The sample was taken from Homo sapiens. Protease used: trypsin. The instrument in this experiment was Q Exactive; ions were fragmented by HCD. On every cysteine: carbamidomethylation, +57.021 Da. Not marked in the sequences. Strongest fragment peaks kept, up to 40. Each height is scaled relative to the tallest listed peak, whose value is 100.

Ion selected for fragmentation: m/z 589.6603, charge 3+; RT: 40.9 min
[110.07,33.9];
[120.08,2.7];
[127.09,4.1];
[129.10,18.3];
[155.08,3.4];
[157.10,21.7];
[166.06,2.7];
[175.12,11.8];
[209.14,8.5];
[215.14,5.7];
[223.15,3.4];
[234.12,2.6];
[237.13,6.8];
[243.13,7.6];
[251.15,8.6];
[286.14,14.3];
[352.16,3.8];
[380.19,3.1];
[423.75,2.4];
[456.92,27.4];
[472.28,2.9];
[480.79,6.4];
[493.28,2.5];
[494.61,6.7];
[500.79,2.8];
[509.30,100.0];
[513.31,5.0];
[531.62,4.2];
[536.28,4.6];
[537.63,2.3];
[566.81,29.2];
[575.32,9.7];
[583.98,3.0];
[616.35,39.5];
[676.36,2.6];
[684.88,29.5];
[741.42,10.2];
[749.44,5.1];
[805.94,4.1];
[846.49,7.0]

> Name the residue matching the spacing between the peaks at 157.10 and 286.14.
Observed difference: 129.04. Matching residue: glutamate (E). Residue mass: 129.04.

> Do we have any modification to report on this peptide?
Yes, the following: carbamylation on the N-terminus.

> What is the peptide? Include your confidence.
(+43.01)-LELHVDGPPPRPQLR
Reliability: high, 90%

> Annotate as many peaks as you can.
imm(H) = 110.07, int GP-CO = 127.09, a1 = 129.10, int GP = 155.08, b1 = 157.10, y1 = 175.12, int HV-CO = 209.14, int EL-CO = 215.14, int LH-CO = 223.15, int HV = 237.13, int EL = 243.13, int LH = 251.15, b2 = 286.14, int HVD = 352.16, int ELH = 380.19, y7-NH3 2+ = 423.75, y12 3+ = 456.92, y8-NH3 2+ = 472.28, y8 2+ = 480.79, y13 3+ = 494.61, y9-NH3 2+ = 500.79, y9 2+ = 509.30, y4 = 513.31, b4 = 536.28, y14 3+ = 537.63, y10 2+ = 566.81, prec-NH3 3+ = 583.98, y11 2+ = 616.35, b12 2+ = 676.36, y12 2+ = 684.88, y13 2+ = 741.42, y6-NH3 = 749.44, y14 2+ = 805.94, y7-NH3 = 846.49